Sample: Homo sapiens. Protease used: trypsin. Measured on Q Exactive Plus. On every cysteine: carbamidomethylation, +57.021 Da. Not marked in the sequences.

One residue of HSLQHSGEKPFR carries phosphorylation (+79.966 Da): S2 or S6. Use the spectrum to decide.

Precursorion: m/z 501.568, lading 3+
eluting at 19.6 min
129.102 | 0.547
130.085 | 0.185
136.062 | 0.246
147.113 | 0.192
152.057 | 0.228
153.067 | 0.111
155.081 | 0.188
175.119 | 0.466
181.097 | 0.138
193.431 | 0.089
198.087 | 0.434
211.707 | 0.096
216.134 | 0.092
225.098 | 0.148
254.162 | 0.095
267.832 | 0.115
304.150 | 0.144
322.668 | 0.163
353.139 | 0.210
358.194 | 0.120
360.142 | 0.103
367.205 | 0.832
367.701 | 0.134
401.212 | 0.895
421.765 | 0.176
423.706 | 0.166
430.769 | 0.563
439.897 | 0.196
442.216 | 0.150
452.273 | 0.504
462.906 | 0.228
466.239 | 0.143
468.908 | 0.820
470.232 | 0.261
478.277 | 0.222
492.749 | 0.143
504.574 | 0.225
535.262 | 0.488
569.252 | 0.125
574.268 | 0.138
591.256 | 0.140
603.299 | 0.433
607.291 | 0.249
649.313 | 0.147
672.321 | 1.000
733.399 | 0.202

The site turns out to be S6: HSLQHS[Phospho]GEKPFR. The ions b2 at 225.098, b4 at 466.239 and b5 at 603.299 fit S6 and not S2.

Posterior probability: 90%
What each peak is: {"175.119": "y1", "733.399": "y6", "367.205": "y6++", "225.098": "b2", "466.239": "b4", "603.299": "b5", "591.256": "b10++", "358.194": "y6-H2O++", "672.321": "b6-H3PO4", "468.908": "precursor-H3PO4+++"}